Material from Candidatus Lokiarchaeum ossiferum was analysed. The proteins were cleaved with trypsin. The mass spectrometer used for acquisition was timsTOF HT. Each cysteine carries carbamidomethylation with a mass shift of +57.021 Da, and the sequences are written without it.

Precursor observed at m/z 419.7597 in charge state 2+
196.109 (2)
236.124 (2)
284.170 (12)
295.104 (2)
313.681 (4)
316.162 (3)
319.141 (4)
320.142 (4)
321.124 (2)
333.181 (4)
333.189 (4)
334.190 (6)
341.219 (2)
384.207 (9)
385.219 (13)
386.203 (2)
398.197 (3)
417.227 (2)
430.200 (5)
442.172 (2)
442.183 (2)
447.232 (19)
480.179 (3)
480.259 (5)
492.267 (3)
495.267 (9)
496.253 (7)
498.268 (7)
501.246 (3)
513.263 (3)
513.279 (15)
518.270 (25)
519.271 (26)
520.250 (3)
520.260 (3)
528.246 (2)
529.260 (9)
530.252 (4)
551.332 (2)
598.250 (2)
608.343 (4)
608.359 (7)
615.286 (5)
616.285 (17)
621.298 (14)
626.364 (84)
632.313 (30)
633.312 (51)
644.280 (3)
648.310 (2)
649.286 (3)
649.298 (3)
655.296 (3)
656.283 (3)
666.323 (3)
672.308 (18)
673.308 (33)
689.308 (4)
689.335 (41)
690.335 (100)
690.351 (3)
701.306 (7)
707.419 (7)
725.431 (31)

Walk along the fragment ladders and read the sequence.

Charge 2+ and m/z 419.7597 put the neutral mass of the precursor at 837.505 Da.

In the y series, reading runs from the C-terminus and begins at water plus a proton (19.018):
y2 284.170: +265.152 = a gap that may be H + K (this step gives no order)
y3 385.219: +101.049 = T
y4 513.279: +128.060 = Q
y5 626.364: +113.085 = L/I
y6 725.431: +99.067 = V
Remaining mass between the last y ion and MH+: 113.08 = L/I

That gives LVLQT{265.152}; these steps do not settle the rest. I and L are not distinguished.

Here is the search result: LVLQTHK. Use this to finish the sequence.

265.152 Da is HK, whose residues add up to 265.154.
The peptide's calculated mass is 837.507 Da.

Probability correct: 0.98
Labelled peaks: 626.364 -> y5, 725.431 -> y6, 513.279 -> y4, 385.219 -> y3, 284.170 -> y2, 495.267 -> y4-H2O, 496.253 -> y4-NH3, 707.419 -> y6-H2O, 608.359 -> y5-H2O, 480.259 -> LQTH internal, 313.681 -> y5^2, 341.219 -> VLQ internal